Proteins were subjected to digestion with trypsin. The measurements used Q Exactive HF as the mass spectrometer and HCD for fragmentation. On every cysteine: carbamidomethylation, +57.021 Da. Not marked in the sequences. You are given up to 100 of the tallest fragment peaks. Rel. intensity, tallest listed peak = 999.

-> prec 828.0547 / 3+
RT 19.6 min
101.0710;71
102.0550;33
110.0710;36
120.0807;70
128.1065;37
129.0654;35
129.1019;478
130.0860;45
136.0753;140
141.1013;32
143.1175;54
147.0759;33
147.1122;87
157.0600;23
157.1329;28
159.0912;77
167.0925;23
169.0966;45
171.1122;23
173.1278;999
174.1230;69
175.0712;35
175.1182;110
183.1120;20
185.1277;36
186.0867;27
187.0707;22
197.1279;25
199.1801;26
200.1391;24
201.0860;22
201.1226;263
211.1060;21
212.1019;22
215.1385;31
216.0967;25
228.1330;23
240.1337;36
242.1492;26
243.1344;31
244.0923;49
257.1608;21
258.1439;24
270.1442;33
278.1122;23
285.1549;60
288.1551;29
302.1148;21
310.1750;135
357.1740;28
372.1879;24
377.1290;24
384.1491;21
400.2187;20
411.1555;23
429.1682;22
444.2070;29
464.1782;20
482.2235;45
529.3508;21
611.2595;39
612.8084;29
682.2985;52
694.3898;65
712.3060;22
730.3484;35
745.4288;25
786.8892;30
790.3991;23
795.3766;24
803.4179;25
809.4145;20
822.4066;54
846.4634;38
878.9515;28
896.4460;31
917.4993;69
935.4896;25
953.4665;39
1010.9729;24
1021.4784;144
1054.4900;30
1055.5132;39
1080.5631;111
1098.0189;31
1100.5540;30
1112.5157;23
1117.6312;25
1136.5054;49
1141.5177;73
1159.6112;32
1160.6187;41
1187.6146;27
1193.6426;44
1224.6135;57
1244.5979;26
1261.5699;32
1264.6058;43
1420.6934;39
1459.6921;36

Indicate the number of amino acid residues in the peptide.
The peptide has 23 residues.

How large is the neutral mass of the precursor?
Take the m/z, subtract 1.00728, multiply what remains by 3, and you get 2481.142 Da.

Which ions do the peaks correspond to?
147.1122 (y1), 310.1750 (y2), 482.2235 (y4), 611.2595 (y5), 682.2985 (y6), 795.3766 (y7), 1021.4784 (y9), 1136.5054 (y10), 1264.6058 (y11), 1420.6934 (y13), 953.4665 (y17^2), 1010.9729 (y18^2), 1054.4900 (y19^2), 1098.0189 (y20^2), 1141.5177 (y21^2), 201.1226 (b2), 288.1551 (b3), 129.1019 (y1-H2O), 130.0860 (y1-NH3), 147.0759 (y2-NH3^2), 183.1120 (b2-H2O), 270.1442 (b3-H2O), 357.1740 (b4-H2O), 444.2070 (b5-H2O), 173.1278 (a2), 143.1175 (internal-LG-CO), 157.0600 (internal-SS-H2O), 157.1329 (internal-AL-CO), 171.1122 (internal-LG), 175.0712 (internal-SS), 185.1277 (internal-AL), 187.0707 (internal-DA), 201.0860 (internal-AE), 215.1385 (internal-EL-CO), 242.1492 (internal-ALG), 243.1344 (internal-EL), 302.1148 (internal-DW), 377.1290 (internal-SSSD), 400.2187 (internal-GVKD), 102.0550 (Imm-E), 136.0753 (Imm-Y), 159.0912 (Imm-W)

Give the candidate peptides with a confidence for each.
1. SLSSSDWDALGVKDPELAEGDYK: 0.99

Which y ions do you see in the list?
y1, y2, y4, y5, y6, y7, y9, y10, y11, y13, y17, y18, y19, y20 and y21.

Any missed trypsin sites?
The number of missed sites is 1: after K13.

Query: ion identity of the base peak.
The identity of the m/z 173.1278 peak is a2: the first 2 residues (SL), charge 1+, minus CO.